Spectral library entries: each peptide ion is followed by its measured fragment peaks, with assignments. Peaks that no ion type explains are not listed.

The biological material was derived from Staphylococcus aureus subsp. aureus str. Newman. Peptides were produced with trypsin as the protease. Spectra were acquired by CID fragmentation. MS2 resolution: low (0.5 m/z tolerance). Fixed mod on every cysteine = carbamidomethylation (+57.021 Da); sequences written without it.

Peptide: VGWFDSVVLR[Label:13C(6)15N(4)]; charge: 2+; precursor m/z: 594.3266
185.1 [3%] = y1
298.3 [11%] = y2
343.2 [23%] = b3
397.4 [21%] = y3
462.3 [13%] = a4
490.3 [17%] = b4
496.4 [10%] = y4
516.3 [79%] = y8(2+)
566.4 [4%] = y5-NH3
583.5 [30%] = y5
585.3 [17%] = p-H2O(2+)
605.3 [9%] = b5
692.4 [5%] = b6
698.5 [85%] = y6
791.5 [10%] = b7
827.6 [2%] = y7-H2O
845.6 [100%] = y7
872.5 [3%] = b8-H2O
890.5 [8%] = b8
985.5 [4%] = b9-H2O
1003.6 [6%] = b9
1031.7 [13%] = y8
1088.7 [17%] = y9
Confidence in the match: confident, 99%